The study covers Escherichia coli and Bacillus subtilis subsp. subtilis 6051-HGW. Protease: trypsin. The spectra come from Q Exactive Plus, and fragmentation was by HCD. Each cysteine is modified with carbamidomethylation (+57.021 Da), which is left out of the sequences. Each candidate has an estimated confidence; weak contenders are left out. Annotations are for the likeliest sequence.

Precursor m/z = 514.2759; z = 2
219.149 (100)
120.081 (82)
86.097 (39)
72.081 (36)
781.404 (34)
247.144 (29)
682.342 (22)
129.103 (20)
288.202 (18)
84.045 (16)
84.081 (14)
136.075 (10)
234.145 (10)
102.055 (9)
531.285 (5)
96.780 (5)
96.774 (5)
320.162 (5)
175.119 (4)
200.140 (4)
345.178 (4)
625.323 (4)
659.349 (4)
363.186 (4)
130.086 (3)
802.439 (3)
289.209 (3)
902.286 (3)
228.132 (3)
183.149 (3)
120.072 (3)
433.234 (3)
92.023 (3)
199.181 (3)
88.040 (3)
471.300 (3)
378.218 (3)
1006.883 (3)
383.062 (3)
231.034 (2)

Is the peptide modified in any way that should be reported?
The answer is no.

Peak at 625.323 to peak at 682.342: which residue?
Gap: 57.019 | Match: glycine (G) | Residue mass: 57.021

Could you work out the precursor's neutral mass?
Computed: 1026.537 Da. Method: (m/z − 1.00728) × 2.

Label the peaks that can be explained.
234.15 [y(2) +SK], 363.19 [y(3) +E], 625.32 [y(5) +YV], 682.34 [y(6) +G], 781.40 [y(7) +V], 247.14 [b(2) +FV], 129.10 [y(1)-H2O], 130.09 [y(1)-NH3], 345.18 [y(3)-H2O], 219.15 [a(2)], 320.16 [VGY internal], 72.08 [immonium V], 84.05 [immonium E-H2O], 84.08 [immonium K-NH3], 102.06 [immonium E], 120.08 [immonium F], 136.08 [immonium Y]

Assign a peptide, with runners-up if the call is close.
* FVVGYVESK: 0.99

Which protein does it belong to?
Putative tRNA-binding protein YtpR (ytpR, O34943, Bacillus subtilis), residues 96 to 104.

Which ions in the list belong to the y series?
y2, y3, y5, y6 and y7.

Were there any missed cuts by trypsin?
No site was missed.